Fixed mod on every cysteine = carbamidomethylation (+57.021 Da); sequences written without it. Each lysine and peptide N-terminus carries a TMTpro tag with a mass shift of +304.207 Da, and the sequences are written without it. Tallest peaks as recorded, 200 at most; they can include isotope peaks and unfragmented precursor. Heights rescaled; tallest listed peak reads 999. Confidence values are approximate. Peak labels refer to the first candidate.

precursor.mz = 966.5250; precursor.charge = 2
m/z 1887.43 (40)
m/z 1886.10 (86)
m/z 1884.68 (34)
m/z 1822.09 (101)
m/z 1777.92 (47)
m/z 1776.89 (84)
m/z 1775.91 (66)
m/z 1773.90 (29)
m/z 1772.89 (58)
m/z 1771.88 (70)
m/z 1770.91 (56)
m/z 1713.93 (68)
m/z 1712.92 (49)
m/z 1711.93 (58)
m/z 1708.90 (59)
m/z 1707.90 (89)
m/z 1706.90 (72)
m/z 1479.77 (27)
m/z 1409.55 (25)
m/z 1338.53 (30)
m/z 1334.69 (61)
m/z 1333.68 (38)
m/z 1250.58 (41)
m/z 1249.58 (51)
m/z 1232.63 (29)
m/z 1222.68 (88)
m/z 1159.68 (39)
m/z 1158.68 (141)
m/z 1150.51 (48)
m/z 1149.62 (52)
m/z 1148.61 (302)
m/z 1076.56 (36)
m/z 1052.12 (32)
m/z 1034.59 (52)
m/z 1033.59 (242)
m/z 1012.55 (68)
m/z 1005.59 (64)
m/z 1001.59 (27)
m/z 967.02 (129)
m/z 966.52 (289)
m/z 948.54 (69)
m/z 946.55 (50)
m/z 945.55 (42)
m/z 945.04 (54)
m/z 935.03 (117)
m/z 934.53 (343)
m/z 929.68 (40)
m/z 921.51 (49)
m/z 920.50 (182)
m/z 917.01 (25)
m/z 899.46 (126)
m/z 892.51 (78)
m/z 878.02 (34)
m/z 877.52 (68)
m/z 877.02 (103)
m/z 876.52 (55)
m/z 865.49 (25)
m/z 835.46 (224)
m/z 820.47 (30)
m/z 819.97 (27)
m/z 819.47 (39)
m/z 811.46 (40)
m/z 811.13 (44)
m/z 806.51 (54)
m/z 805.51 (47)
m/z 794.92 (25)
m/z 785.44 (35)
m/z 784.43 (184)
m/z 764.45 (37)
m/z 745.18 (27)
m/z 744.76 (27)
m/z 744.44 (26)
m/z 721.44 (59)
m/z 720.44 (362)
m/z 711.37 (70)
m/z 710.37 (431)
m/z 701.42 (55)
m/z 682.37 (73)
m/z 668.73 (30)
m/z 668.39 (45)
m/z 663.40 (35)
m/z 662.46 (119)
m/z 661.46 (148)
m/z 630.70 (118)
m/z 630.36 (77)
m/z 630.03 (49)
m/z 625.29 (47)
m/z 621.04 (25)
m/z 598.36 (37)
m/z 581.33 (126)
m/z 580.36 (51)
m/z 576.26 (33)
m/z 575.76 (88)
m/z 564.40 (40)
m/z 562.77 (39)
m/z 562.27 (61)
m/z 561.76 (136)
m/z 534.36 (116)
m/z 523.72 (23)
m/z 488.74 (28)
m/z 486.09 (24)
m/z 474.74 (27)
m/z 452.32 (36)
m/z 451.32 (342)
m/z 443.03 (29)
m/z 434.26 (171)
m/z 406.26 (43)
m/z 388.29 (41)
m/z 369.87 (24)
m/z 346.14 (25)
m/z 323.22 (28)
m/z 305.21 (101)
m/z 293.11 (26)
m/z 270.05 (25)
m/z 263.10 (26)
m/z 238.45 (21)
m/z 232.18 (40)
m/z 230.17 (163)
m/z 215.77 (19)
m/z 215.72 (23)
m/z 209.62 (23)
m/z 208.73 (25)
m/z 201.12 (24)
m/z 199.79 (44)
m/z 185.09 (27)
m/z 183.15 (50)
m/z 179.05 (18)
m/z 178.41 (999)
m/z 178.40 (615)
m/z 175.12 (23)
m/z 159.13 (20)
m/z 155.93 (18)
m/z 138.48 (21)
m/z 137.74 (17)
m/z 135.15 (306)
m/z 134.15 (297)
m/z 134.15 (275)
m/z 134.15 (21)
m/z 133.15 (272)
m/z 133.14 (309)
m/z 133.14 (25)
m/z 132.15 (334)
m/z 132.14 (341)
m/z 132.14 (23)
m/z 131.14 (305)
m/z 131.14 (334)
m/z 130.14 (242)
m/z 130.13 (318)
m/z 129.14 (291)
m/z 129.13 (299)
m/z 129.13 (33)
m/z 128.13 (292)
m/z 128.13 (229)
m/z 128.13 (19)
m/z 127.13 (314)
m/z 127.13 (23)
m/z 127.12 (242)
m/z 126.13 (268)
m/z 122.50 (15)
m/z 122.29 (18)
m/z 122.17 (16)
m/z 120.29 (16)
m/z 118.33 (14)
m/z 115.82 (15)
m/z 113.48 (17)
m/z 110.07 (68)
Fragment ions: 451.32 (y1), 598.36 (y2), 784.43 (y3), 899.46 (y4), 1012.55 (y5), 1222.68 (y7), 434.26 (b1), 581.33 (b2), 710.37 (b3), 920.50 (b5), 1033.59 (b6), 1148.61 (b7), 1334.69 (b8), 534.36 (y2-CH4SO), 720.44 (y3-CH4SO), 835.46 (y4-CH4SO), 948.54 (y5-CH4SO), 1158.68 (y7-CH4SO), 406.26 (a1), 682.37 (a3), 892.51 (a5), 1005.59 (a6), 934.53 (precursor-CH4SO 2+), 966.52 (precursor 2+), 305.21 (tag ion), 126.13 (reporter ion), 127.12 (reporter ion), 127.13 (reporter ion), 127.13 (reporter ion), 128.13 (reporter ion), 128.13 (reporter ion), 128.13 (reporter ion), 129.13 (reporter ion), 129.13 (reporter ion), 129.14 (reporter ion), 130.13 (reporter ion), 130.14 (reporter ion), 131.14 (reporter ion), 131.14 (reporter ion), 132.14 (reporter ion), 132.14 (reporter ion), 132.15 (reporter ion), 133.14 (reporter ion), 133.14 (reporter ion), 133.15 (reporter ion), 134.15 (reporter ion), 134.15 (reporter ion), 134.15 (reporter ion), 135.15 (reporter ion), 452.32 (y1 isotope), 711.37 (b3 isotope), 721.44 (y3-CH4SO isotope), 785.44 (y3 isotope), 921.51 (b5 isotope), 935.03 (precursor-CH4SO 2+ isotope), 967.02 (precursor 2+ isotope), 1034.59 (b6 isotope), 1149.62 (b7 isotope), 1159.68 (y7-CH4SO isotope)
Call: EFEPLLN[+0.9840]WM[+15.9949]K, probability 99%
Elemental formula: C78[13C]14H140N14[15N]4O24S; Precursor error: -0.3 ppm; Share of listed intensity explained: 62%; Backbone bonds with an ion: 8 of 9; Source protein: Endoplasmin (HSP90B1, P14625); Position in protein: 614-623; Species: Homo sapiens

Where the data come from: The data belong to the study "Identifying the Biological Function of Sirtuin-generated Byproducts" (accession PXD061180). Material from Homo sapiens was analysed. Sample conditions: strain: HCT116; material: cell lysate; extract: soluble fraction after 48-58 °C heat gradient; multiplexed treatments: water control, O-acetyl-ADP-ribose, ADP-ribose, nicotinamide, NAD, AMP (1 mM each). Enzyme: trypsin. Instrument used: Orbitrap Fusion Lumos. Fragmentation used: HCD.